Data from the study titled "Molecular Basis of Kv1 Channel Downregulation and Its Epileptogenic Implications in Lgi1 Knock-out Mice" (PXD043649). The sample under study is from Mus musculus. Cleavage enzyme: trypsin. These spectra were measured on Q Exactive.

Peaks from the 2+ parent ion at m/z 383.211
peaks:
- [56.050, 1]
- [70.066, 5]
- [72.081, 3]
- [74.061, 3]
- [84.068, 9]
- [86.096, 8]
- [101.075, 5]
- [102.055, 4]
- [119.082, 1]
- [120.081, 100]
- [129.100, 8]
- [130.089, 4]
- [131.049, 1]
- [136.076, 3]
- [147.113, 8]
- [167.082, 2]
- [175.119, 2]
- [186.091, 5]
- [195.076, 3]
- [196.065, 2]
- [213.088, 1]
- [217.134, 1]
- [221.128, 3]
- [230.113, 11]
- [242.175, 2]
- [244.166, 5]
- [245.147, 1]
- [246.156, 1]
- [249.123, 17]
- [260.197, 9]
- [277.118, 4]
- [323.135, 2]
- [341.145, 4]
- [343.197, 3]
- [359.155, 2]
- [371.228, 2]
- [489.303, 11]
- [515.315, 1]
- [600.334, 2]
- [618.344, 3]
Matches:
* FEAASIK | fairly confident, 90%
Matched intensity: 69%; Bond coverage: 4 of 6; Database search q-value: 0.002; Residues the ladder does not order: A3-S5
Peaks accounted for: {"86.10": "imm. L/I", "102.06": "imm. E", "120.08": "imm. F", "147.11": "y1", "230.11": "int. AAS", "249.12": "a2", "260.20": "y2", "277.12": "b2", "343.20": "int. AASI", "359.16": "int. EAAS", "489.30": "y5", "600.33": "y6-H2O", "618.34": "y6"}